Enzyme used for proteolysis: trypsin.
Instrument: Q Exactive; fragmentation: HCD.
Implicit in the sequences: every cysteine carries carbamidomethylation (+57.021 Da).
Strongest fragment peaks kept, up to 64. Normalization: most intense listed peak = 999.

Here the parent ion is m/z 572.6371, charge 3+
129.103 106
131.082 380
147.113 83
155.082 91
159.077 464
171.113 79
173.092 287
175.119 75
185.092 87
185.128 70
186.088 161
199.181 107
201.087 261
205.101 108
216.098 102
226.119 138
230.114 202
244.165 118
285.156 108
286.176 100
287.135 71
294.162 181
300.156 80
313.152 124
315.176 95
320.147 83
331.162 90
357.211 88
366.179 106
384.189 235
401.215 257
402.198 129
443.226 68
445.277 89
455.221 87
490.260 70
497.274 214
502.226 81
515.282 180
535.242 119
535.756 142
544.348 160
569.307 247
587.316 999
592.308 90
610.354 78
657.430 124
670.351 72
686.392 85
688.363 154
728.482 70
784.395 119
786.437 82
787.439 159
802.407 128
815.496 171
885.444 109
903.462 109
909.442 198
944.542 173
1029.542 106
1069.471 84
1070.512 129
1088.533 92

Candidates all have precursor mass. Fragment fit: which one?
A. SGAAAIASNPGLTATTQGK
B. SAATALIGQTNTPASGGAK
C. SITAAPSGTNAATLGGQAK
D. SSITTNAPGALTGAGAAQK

B
Tally of matched b and y ions: 4 for A, 13 for B, 1 for C and 2 for D.

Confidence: 0.99
Interpreted peaks:
m/z 129.103: y1-H2O
m/z 131.082: a2
m/z 147.113: y1
m/z 155.082: internal AT-H2O
m/z 159.077: b2
m/z 171.113: internal IG
m/z 173.092: internal AT
m/z 185.128: internal AL
m/z 186.088: internal GQ
m/z 216.098: internal TN
m/z 230.114: b3
m/z 285.156: y7-H2O²⁺
m/z 286.176: internal TAL
m/z 287.135: internal GQT
m/z 294.162: y7²⁺
m/z 313.152: b4-H2O
m/z 331.162: b4
m/z 357.211: internal ATAL
m/z 384.189: b5-H2O
m/z 401.215: y5-H2O
m/z 402.198: b5
m/z 443.226: y10-H2O²⁺
m/z 490.260: y6
m/z 497.274: b6-H2O
m/z 515.282: b6
m/z 569.307: y7-H2O
m/z 587.316: y7
m/z 592.308: y13-H2O²⁺
m/z 610.354: b7-H2O
m/z 670.351: y8-H2O
m/z 688.363: y8
m/z 784.395: y9-H2O
m/z 802.407: y9
m/z 885.444: y10-H2O
m/z 903.462: y10
m/z 1088.533: y12